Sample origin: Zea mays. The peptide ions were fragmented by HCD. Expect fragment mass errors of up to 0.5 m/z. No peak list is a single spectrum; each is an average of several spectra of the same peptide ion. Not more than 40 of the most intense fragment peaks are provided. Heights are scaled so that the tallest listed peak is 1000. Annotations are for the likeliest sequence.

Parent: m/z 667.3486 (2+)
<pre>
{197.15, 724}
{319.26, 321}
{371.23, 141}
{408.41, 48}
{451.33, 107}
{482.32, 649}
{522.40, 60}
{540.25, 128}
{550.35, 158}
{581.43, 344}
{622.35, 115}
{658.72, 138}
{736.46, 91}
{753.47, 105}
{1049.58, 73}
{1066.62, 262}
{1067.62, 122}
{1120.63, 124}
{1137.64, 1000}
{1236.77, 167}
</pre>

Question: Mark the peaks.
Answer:
197.15	b2
319.26	y3
482.32	y4
550.35	b6-NH3
581.43	y5
658.72	precursor-H2O++
736.46	b7-NH3
753.47	b7
1049.58	y9-NH3
1066.62	y9
1067.62	y9 isotope
1120.63	y10-NH3
1137.64	y10
1236.77	y11

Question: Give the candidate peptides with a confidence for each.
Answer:
1. PVANNAWVYATK (99%)